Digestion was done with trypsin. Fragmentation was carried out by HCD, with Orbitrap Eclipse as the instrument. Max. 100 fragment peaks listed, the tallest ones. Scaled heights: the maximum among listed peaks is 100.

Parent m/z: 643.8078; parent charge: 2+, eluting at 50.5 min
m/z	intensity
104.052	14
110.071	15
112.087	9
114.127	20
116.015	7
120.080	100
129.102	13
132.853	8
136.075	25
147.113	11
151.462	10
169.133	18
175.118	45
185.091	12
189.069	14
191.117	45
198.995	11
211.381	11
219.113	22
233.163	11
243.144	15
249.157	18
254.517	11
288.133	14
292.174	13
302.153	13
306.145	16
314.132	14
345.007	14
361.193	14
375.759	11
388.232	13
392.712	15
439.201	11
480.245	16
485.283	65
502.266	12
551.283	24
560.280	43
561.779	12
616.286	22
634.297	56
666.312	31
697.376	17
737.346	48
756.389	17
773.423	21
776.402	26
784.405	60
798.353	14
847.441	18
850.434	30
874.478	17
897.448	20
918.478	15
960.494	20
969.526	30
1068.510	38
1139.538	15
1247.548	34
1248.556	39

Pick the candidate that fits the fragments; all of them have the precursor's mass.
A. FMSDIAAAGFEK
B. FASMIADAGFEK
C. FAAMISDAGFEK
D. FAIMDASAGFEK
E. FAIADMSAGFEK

Answer B: FASMIADAGFEK.

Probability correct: 99%
Assignments: M immonium 104.052, F immonium 120.080, y1-H2O 129.102, y1 147.113, a2 191.117, b2 219.113, b3-H2O 288.133, b3 306.145, y4 480.245, y5 551.283, y6 666.312, y7 737.346, y8 850.434, y10 1068.510, y11 1139.538